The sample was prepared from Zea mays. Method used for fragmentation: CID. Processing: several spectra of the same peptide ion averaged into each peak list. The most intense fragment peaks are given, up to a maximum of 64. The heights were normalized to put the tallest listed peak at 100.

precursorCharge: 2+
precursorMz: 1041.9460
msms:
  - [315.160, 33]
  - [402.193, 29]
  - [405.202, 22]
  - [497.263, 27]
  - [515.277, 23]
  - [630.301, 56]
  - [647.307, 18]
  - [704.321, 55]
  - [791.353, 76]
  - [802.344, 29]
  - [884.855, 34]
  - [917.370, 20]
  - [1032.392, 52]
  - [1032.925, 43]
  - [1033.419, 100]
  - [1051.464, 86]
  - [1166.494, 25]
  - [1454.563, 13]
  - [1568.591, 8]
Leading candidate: SNISLDGDDDPYSGNQTER - 0.99
Modifications: none
Elemental formula: C83H127N25O38
Monoisotopic mass: 2081.8774 Da
Share of listed intensity explained: 98%
Cleavages seen: 11 of 18
Peak labels:
405.202	y3
647.307	y5
704.321	y6
791.353	y7
1051.464	y9
1166.494	y10
1568.591	y14
884.855	y16++
315.160	b3
402.193	b4
515.277	b5
630.301	b6
802.344	b8
917.370	b9
1032.392	b10
497.263	b5-H2O
1032.925	precursor-H2O++
1033.419	precursor-NH3++